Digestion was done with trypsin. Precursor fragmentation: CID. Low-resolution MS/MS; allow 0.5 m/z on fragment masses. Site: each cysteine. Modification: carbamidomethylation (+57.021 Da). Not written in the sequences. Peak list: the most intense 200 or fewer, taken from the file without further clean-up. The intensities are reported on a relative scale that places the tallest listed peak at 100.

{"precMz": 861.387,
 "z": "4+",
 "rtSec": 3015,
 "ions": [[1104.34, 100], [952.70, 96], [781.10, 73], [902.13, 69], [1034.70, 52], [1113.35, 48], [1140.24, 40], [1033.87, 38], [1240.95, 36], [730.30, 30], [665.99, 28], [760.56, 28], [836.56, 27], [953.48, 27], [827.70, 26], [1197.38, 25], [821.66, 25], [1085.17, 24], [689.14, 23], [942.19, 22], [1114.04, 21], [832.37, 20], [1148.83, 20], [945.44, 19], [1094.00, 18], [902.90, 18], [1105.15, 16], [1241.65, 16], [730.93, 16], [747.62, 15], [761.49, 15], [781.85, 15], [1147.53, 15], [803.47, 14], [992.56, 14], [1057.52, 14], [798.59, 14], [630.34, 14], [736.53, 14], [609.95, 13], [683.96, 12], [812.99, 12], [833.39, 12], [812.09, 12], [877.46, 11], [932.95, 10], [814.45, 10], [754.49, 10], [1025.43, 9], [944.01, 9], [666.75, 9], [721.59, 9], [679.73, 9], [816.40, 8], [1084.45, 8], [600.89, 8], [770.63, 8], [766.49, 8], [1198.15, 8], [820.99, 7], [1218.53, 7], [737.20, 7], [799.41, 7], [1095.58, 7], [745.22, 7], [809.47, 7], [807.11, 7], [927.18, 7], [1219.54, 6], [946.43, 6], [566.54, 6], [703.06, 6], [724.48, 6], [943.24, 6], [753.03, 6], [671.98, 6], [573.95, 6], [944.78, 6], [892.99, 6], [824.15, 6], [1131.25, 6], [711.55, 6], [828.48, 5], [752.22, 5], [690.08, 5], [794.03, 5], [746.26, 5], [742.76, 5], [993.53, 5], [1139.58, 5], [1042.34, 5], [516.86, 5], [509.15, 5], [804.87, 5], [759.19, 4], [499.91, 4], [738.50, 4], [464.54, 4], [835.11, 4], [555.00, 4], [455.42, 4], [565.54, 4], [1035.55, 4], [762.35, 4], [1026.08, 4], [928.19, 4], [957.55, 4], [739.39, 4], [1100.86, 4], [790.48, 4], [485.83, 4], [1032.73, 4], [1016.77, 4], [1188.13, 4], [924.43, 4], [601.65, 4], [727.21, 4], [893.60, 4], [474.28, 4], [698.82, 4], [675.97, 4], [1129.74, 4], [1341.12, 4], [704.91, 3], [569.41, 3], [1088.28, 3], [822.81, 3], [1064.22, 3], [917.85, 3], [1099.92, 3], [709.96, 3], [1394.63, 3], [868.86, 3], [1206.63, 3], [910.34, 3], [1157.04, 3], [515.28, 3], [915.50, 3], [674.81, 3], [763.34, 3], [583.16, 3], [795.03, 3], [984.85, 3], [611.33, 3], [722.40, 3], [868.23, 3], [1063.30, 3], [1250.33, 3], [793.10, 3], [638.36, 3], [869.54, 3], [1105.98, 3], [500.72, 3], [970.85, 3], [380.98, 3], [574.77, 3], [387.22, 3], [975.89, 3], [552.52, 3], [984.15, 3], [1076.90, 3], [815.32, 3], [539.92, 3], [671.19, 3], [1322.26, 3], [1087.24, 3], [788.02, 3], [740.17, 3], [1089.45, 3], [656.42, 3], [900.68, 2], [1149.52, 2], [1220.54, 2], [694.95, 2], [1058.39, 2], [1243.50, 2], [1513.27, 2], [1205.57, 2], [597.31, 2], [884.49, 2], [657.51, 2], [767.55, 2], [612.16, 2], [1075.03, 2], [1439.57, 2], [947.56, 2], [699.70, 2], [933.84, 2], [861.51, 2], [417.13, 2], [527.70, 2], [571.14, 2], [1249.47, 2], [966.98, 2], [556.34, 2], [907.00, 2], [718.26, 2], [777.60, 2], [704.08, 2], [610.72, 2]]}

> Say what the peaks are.
y11++ (665.99); y12++ +E (730.30); y13++ +T (781.10); y15++ +IE (902.13); y16++ +T (952.70); y17++ +Y (1033.87); y19++ +GT (1113.35); y20++ +A (1148.83); b4 (515.28); b5 +D (630.34); b6 +D (745.22); b7 +S (832.37); b8 +L (945.44); b10 +SD (1147.53); b11 +A (1218.53); b11++ (609.95); b13++ +GT (689.14); b16++ +YTI (877.46); b17++ +E (942.19); b18++ +T (992.56); b15-H2O++ (812.09); b7 isotope (833.39); b8 isotope (946.43); b11 isotope (1219.54)

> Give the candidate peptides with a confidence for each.
KQEEDDSLSDAGTYTIETEAQDQEVEEARR (confident)

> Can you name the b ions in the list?
b4, b5, b6, b7, b8, b10, b11, b13, b16, b17 and b18.